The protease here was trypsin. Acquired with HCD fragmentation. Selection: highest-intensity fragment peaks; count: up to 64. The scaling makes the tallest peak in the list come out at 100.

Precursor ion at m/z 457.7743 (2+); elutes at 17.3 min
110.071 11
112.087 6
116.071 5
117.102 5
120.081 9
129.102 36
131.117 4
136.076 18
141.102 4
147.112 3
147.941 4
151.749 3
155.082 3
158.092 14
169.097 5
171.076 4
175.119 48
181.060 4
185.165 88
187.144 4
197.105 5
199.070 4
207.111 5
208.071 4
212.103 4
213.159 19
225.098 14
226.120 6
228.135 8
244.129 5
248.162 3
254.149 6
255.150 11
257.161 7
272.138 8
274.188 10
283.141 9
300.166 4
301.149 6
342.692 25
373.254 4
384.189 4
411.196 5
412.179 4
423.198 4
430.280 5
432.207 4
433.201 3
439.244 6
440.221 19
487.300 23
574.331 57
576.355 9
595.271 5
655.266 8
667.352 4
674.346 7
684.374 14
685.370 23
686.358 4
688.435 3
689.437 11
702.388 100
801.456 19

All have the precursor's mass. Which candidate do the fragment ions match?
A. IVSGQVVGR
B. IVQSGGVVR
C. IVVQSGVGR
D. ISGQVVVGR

B
A count of matched b and y ions gives 5 for A, 9 for B, 4 for C and 3 for D.

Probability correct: 99%
Assigned peaks:
- imm(R-17), 112.09
- y1-17, 158.09
- y1, 175.12
- a2, 185.17
- b2, 213.16
- internal VQ, 228.14
- y2-17, 257.16
- y2, 274.19
- internal SGGV, 301.15
- y7-18(2+), 342.69
- y3, 373.25
- y4, 430.28
- y5, 487.30
- y6, 574.33
- y7-18, 684.37
- y7, 702.39
- y8, 801.46